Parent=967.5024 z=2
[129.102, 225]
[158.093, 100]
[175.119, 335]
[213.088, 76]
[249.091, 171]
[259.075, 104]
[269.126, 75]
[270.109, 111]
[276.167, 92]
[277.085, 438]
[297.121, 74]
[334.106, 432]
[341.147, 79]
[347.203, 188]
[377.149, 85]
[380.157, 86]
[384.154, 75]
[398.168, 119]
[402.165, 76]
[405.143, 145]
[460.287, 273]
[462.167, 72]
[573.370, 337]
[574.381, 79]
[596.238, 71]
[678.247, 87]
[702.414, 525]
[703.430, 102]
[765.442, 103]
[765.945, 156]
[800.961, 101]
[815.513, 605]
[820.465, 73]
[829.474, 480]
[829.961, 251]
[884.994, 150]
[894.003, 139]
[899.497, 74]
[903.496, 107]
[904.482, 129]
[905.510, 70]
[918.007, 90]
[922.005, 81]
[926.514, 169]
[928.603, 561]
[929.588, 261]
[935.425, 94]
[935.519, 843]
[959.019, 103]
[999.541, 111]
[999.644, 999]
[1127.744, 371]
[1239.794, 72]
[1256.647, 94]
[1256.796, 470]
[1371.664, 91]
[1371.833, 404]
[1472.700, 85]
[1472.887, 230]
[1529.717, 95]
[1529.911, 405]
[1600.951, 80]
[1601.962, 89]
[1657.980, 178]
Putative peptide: M(ox)EGAGTDEKALIEILATR (prob. 99%)
Modified residues: oxidation on M1
Molecular formula: C81H140N22O30S
Error: +3.9 ppm
Backbone bonds with an ion: 11 of 17
Source protein: Annexin A6 (ANXA6, P08133)
Protein positions: 448-465
Protein's organism: Homo sapiens
Order taken from the database: M1-E2, T6-D7, E8-I12
Annotation: 702.41 -> y6+ | 277.09 -> b2+ | 334.11 -> b3+ | 573.37 -> y5+ | 175.12 -> y1+ | 460.29 -> y4+ | 347.20 -> y3+ | 249.09 -> a2+ | 765.95 -> y14++ isotope | 405.14 -> b4+ | 398.17 -> b5-CH4SO+ | 270.11 -> b3-CH4SO+ | 259.08 -> b2-H2O+ | 765.44 -> y14++ | 800.96 -> y15++ | 158.09 -> y1-NH3+ | 276.17 -> y2+ | 678.25 -> b7+ | 377.15 -> a4+ | 341.15 -> b4-CH4SO+ | 213.09 -> b2-CH4SO+ | 820.47 -> y16-H2O++ | 462.17 -> b5+

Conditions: The biological material was derived from Homo sapiens. Recorded for this sample: clinical group: histologically normal; time: fetal; material: gut; extract: basic reversed-phase peptide fractionation; method: basic reversed-phase fractionation, LTQ Orbitrap Elite; fraction: 23. Spectra were acquired by HCD fragmentation.